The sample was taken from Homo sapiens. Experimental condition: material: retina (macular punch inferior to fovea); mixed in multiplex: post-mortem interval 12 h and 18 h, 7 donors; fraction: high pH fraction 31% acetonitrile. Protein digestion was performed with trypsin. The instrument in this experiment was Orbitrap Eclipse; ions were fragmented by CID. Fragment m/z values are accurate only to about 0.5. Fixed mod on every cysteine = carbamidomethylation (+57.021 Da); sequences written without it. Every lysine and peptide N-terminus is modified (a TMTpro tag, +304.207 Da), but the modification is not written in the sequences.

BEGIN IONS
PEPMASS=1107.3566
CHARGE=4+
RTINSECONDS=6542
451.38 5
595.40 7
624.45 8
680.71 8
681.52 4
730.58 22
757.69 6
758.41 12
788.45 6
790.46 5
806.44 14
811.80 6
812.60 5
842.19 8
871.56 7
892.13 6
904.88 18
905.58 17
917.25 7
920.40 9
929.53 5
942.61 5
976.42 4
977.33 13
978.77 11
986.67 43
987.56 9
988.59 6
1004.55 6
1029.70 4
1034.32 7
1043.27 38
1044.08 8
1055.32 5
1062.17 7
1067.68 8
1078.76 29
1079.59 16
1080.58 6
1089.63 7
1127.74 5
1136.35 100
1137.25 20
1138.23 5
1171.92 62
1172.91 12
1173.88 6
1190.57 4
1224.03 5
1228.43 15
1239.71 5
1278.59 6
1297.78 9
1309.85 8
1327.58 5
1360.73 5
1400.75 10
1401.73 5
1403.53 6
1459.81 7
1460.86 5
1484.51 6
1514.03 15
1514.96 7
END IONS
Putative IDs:
* EADAVTLDAGLVYDAYLAPNNLKPVVAEFYGSK - 99%
Molecular formula: C185[13C]21H320N40[15N]6O60
Calculated monoisotopic mass: 4425.3930 Da
Mass error: +1.0 ppm
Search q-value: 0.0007
From protein: Serotransferrin (TF, P02787)
Position in protein: 75-107
Taxon: Homo sapiens
Measured neutral mass: 4425.397 Da
Specificity: one end was not made by the enzyme
What each peak is: 1136.35 = y15^2 | 1171.92 = y16^2 | 986.67 = b16^2 | 1043.27 = b17^2 | 1078.76 = b18^2 | 730.58 = b12^2 | 904.88 = b15^2 | 905.58 = y5 | 1228.43 = y17^2 | 1514.03 = b23^2 | 977.33 = b16-H2O^2 | 758.41 = y4 | 1400.75 = y10 | 1297.78 = b22^2 | 624.45 = b10^2 | 1309.85 = y18^2 | 1459.81 = b12 | 595.40 = y3 | 1004.55 = b7 | 1484.51 = y21^2 | 790.46 = b5 | 1460.86 = b12+i | 1360.73 = b11 | 451.38 = y1 | 1401.73 = y10+i | 1190.57 = b9